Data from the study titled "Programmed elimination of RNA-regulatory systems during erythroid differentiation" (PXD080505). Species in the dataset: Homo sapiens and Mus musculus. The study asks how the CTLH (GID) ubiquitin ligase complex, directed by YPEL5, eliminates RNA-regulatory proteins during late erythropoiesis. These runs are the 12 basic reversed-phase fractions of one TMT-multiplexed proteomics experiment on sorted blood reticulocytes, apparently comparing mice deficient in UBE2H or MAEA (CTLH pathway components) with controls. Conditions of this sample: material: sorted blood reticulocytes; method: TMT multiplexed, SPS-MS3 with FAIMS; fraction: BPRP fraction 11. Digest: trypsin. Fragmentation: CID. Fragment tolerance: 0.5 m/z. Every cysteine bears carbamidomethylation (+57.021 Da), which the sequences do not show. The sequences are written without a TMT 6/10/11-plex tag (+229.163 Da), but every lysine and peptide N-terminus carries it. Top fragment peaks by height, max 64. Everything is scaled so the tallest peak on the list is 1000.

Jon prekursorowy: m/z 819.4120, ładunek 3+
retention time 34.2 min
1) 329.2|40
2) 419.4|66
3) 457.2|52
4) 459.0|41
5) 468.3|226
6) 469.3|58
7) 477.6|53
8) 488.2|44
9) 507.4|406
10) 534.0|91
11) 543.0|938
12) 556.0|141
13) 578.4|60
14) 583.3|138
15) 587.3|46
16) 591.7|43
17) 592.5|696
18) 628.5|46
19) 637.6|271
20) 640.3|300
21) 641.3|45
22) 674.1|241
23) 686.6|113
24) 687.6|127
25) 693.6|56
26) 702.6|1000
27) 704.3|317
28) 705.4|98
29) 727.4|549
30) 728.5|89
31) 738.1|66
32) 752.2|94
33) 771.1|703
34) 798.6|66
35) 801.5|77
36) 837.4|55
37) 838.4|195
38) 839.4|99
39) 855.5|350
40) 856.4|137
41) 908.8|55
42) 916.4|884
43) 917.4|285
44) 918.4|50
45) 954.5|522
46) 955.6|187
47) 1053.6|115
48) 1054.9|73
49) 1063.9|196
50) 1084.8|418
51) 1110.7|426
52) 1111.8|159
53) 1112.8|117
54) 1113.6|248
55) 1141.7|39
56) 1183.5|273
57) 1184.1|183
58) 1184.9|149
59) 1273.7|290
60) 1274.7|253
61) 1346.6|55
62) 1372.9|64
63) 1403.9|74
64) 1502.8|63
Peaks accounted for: b11^2 (702.6) | b8^2 (543.0) | b6 (916.4) | y15^2 (771.1) | b9^2 (592.5) | y7 (727.4) | y9 (954.5) | y11 (1110.7) | b7^2 (507.4) | y8 (855.5) | b4 (704.3) | y6 (640.3) | y12 (1273.7) | b6+i (917.4) | b9 (1183.5) | y12^2 (637.6) | y12+i (1274.7) | b10^2 (674.1) | y4 (468.3) | b18^2 (1063.9) | y8-NH3 (838.4) | y9+i (955.6) | y11+i (1111.8) | y11^2 (556.0) | y5 (583.3) | y8+i (856.4) | y10 (1053.6) | y8-NH3+i (839.4) | b4+i (705.4) | b12^2 (752.2) | y7+i (728.5) | b11 (1403.9) | y13 (1372.9) | b12 (1502.8) | y4+i (469.3) | b11-H2O^2 (693.6) | b10 (1346.6) | y8-H2O (837.4) | b2 (457.2) | y12-H2O^2 (628.5) | y6+i (641.3) | b1 (329.2) | b20^2 (1141.7)
Top candidate: VQSCPDPAVYGVVQSGDHVGR (secure)
Modified residues: only the fixed ones
Elemental formula: C102[13C]4H167N30[15N]O34S
Calculated mass: 2455.2117 Da
Bond coverage: 17 of 20
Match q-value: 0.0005
Organism: Mus musculus
Residues the ladder does not order: S3-C4, P5-D6, V19-G20